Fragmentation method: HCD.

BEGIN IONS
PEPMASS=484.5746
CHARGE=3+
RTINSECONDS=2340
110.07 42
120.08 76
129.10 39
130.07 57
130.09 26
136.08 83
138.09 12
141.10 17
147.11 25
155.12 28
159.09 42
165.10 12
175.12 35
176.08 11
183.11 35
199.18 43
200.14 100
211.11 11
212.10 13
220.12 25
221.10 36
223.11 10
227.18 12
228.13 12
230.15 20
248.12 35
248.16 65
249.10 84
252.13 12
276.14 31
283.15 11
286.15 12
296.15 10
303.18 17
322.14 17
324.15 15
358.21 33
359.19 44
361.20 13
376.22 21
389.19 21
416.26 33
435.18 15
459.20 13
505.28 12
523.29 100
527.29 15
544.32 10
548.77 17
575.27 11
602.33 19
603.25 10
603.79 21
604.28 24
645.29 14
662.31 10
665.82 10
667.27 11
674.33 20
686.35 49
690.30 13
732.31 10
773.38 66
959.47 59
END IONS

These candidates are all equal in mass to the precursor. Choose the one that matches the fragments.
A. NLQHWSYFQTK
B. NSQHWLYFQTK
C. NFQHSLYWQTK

A - NLQHWSYFQTK.

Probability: 99%
Fragment assignments:
m/z 110.07: imm H
m/z 120.08: imm F
m/z 129.10: y1-H2O
m/z 130.09: y1-NH3
m/z 136.08: imm Y
m/z 147.11: y1
m/z 159.09: imm W
m/z 200.14: a2
m/z 211.11: b2-NH3
m/z 228.13: b2
m/z 230.15: y2-H2O
m/z 248.16: y2
m/z 276.14: int FQ
m/z 296.15: int HW-CO
m/z 324.15: int HW
m/z 358.21: y3-H2O
m/z 359.19: y3-NH3
m/z 376.22: y3
m/z 505.28: y4-H2O
m/z 523.29: y4
m/z 548.77: y8++
m/z 603.79: y9-H2O++
m/z 604.28: y9-NH3++
m/z 662.31: b5-NH3
m/z 686.35: y5
m/z 773.38: y6
m/z 959.47: y7